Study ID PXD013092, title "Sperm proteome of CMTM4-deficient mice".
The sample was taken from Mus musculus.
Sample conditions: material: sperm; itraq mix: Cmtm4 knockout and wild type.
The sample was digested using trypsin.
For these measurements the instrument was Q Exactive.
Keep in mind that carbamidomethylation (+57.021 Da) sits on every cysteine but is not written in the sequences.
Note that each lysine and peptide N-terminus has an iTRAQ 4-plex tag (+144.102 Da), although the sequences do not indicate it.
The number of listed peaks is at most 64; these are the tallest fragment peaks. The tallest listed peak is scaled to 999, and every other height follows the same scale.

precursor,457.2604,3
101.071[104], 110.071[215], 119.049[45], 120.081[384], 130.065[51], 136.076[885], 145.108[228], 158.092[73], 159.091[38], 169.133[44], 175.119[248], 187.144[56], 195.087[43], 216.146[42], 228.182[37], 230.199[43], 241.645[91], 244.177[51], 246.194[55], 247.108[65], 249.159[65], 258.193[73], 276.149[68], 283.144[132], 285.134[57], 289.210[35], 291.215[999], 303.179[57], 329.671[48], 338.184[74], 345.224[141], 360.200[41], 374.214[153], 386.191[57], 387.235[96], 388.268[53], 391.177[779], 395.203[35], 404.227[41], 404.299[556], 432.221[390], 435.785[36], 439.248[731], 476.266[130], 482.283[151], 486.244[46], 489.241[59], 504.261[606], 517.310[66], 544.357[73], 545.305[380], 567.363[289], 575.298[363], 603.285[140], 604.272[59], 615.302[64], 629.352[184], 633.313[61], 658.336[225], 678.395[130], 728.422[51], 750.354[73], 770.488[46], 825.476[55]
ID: ASELPVFHGLR
Confidence in the match: secure
Also possible: none
Formula: C60[13C]3H100N17[15N]O16
Calculated monoisotopic mass: 1368.7636 Da
Precursor mass error: -3.1 ppm
Intensity explained: 26%
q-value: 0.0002
Protein's organism: Mus musculus
Neutral mass: 1368.759 Da
Annotation: imm H = 110.071; imm F = 120.081; cleaved tag = 145.108; y1-NH3 = 158.092; y1 = 175.119; b1 = 216.146; y4++ = 241.645; b2 = 303.179; y3 = 345.224; a3 = 404.227; b3 = 432.221; y4 = 482.283; a4 = 517.310; b4 = 545.305; y5 = 629.352; y6 = 728.422; y7 = 825.476